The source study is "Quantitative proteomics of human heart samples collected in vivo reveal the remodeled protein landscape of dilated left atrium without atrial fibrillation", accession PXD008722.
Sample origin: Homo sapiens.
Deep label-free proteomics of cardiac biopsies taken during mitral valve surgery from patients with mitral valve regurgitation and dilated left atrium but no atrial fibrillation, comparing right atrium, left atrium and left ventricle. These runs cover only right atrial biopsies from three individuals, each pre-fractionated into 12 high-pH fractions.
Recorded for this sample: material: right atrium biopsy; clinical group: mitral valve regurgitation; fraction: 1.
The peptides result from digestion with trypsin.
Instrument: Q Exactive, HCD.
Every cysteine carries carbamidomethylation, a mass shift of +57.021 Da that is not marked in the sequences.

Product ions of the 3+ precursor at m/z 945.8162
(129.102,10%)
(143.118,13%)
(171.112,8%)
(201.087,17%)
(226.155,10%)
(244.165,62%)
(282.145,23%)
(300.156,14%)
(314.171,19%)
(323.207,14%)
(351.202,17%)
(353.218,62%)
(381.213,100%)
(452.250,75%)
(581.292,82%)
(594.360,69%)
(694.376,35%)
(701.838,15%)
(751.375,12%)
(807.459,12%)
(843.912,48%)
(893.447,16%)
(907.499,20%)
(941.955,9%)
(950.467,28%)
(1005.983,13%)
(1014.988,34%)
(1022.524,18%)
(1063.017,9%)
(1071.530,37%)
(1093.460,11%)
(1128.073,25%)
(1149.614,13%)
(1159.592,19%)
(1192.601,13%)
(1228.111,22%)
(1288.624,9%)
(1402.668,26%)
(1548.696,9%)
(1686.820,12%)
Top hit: [Gln->pyro-Glu]-QVAVAELLENVGQVNEHDGGAQPGPVPK
Confidence: high, 99%
Formula: C123H195N35O42
Monoisotopic mass: 2834.4199 Da
Error: +2.4 ppm
Explained intensity: 97%
Precursor neutral mass: 2834.427 Da
Residues whose order the peaks leave open: Q1-A3, G12-Q13, G19-Q22, P23-V26, P27-K28
Assignments:
129.102 → y1-18
143.118 → int. VA-28
171.112 → int. VA
201.087 → int. AE
226.155 → y2-18
244.165 → y2
282.145 → b3
300.156 → int. VAE
314.171 → int. AEL
351.202 → int. PGPV
353.218 → a4
381.213 → b4
452.250 → b5
581.292 → b6
594.360 → y6
694.376 → b7
701.838 → y14^2+
751.375 → y15^2+
807.459 → b8
843.912 → y17^2+
893.447 → y18^2+
907.499 → y10
941.955 → y19-17^2+
950.467 → y19^2+
1005.983 → y20-18^2+
1014.988 → y20^2+
1022.524 → y11
1063.017 → y21-17^2+
1071.530 → y21^2+
1128.073 → y22^2+
1149.614 → b11
1159.592 → y12
1192.601 → y23^2+
1228.111 → y24^2+
1288.624 → y13
1402.668 → y14
1686.820 → y17